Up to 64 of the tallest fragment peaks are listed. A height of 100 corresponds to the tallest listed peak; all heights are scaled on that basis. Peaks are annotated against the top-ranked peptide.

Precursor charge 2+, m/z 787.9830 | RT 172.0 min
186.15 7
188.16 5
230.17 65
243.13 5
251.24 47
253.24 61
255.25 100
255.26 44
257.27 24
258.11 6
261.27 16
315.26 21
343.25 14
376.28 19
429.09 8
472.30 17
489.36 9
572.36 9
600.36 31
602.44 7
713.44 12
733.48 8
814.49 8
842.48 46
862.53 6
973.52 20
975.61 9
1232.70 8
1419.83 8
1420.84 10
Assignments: 376.28 (y1) | 489.36 (y2) | 602.44 (y3) | 733.48 (y4) | 862.53 (y5) | 975.61 (y6) | 343.25 (b1) | 472.30 (b2) | 600.36 (b3) | 713.44 (b4) | 842.48 (b5) | 973.52 (b6) | 315.26 (a1) | 572.36 (a3) | 814.49 (a5) | 230.17 (whole tag)
Rank 1: (+229.16)-IEQLEMLLK(+229.16)
Match probability: 99%
Lower-ranked matches: none in contention
Modified residues: a TMT 6/10/11-plex tag on the N-terminus and a TMT 6/10/11-plex tag on K9 | Calculated monoisotopic mass: 1573.9519 Da | Intensity explained: 46% | Bonds covered: 8 of 8 | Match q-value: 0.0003 | Taxon: Cyprinodon variegatus | Neutral mass: 1573.951 Da | Residues whose order the peaks leave open: none

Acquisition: Taxon: Cyprinodon variegatus. Experimental condition: run type: fraction series; material: liver; sex: male; TMT mix: 5 ethinyl estradiol 100 ng/L pools and 5 solvent control (DMSO) pools; time: 7 days exposure. Proteins were proteolysed with trypsin. Instrument: LTQ Orbitrap Elite.